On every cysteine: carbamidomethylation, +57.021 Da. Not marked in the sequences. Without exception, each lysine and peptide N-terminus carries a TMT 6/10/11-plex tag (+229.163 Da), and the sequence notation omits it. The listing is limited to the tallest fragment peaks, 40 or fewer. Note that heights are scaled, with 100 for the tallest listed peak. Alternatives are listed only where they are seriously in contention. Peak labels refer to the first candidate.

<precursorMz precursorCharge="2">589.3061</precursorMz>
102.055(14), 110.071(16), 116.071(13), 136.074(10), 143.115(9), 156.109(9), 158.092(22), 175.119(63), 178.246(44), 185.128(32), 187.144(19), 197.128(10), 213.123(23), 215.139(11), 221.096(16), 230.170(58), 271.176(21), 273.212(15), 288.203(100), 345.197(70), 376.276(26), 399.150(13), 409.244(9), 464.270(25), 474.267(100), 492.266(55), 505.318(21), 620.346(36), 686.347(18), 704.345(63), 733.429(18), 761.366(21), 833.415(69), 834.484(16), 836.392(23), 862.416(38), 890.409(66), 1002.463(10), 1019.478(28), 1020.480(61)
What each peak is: 175.119 -> y1, 288.203 -> y2, 474.267 -> y4, 686.347 -> y6, 833.415 -> y7, 345.197 -> b1, 492.266 -> b2, 704.345 -> b4, 761.366 -> b5, 890.409 -> b6, 158.092 -> y1-NH3, 271.176 -> y2-NH3, 464.270 -> a2, 862.416 -> a6, 399.150 -> int(PDGE), 102.055 -> imm E, 230.170 -> intact tag
First choice: DFPDGELR (confidence 0.99)
Modifications: only the fixed ones
Chemical formula: C49[13C]4H81N12[15N]O17
Precursor mass error: -0.1 ppm
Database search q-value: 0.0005
Species: Homo sapiens
Observed mass: 1176.598 Da
Order not shown by the fragments: P3-D4

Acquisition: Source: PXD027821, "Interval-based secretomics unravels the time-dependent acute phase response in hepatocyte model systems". The sample originates from Homo sapiens. Experimental condition: material: secretome (cell culture supernatant). The peptides come from proteins digested with trypsin. Tandem mass spectra were obtained on Q Exactive.